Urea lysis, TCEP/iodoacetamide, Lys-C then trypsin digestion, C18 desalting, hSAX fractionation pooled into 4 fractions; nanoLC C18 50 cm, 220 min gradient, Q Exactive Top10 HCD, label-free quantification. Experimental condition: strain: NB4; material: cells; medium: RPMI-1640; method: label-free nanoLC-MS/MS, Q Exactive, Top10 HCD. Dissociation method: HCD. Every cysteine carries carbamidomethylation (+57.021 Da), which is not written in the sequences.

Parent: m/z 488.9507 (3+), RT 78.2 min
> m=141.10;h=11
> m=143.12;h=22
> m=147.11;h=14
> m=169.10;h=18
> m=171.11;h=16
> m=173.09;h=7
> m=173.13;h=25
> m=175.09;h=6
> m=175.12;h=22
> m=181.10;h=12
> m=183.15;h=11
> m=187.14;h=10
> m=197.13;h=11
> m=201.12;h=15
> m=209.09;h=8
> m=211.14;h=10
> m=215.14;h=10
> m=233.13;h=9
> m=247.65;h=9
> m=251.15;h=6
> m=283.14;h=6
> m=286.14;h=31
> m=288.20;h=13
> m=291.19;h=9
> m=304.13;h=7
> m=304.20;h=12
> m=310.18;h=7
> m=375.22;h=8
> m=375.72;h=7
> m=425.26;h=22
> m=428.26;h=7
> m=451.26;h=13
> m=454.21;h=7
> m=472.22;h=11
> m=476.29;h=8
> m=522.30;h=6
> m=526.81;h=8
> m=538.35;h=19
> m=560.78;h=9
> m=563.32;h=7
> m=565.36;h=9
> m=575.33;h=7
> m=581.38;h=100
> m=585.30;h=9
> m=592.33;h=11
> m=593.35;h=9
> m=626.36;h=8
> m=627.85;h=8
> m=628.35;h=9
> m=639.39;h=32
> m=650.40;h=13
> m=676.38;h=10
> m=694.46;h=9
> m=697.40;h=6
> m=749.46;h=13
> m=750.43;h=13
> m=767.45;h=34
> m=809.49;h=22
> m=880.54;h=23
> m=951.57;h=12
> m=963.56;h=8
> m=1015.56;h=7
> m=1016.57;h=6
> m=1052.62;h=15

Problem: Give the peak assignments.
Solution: y1 = 175.12 | y2 = 288.20 | y3 = 425.26 | y4 = 538.35 | y5 = 639.39 | y6 = 767.45 | y7 = 880.54 | y8 = 951.57 | y8^2 = 476.29 | y9 = 1052.62 | y9^2 = 526.81 | y10^2 = 592.33 | y11^2 = 627.85 | y12^2 = 676.38 | y12^3 = 451.26 | b2 = 211.14 | b6 = 585.30 | y6-NH3 = 750.43 | y6-H2O^2 = 375.22 | y6-NH3^2 = 375.72 | a2 = 183.15 | int AMT = 304.13 | int PAMTA = 472.22 | y11^2 isotope = 628.35

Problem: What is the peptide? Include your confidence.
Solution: LPAMTALQTLHLR
Confidence in the match: almost certain